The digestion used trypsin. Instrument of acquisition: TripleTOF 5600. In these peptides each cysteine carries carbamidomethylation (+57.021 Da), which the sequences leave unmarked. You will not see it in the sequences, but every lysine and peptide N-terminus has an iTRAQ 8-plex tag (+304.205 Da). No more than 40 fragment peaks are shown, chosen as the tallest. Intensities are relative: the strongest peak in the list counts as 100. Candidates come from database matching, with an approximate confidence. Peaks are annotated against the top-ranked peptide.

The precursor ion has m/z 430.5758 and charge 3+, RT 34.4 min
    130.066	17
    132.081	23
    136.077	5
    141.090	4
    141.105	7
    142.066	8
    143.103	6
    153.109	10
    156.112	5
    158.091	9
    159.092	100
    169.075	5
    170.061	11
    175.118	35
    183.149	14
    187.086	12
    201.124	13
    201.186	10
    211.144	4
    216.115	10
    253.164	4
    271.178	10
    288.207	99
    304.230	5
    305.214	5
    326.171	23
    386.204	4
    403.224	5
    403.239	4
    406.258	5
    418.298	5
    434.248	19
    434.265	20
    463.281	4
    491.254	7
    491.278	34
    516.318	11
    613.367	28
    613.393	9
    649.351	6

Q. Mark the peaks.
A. y1 +R at 175.12 | y2 +I at 288.21 | y3 +D at 403.22 | y4 +L at 516.32 | y5 +P at 613.37 | b1 +E at 434.25 | b2 +G at 491.28 | y1-NH3 at 158.09 | y2-NH3 at 271.18 | y3-NH3 at 386.20 | a1 at 406.26 | a2 at 463.28 | a3 at 649.35 | int(PL-CO) at 183.15 | int(PL) at 211.14 | int(PLD) at 326.17 | imm(W) at 159.09 | cleaved tag at 305.21

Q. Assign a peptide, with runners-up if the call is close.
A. EGWPLDIR
Conf.: near certain
Alternatives: none found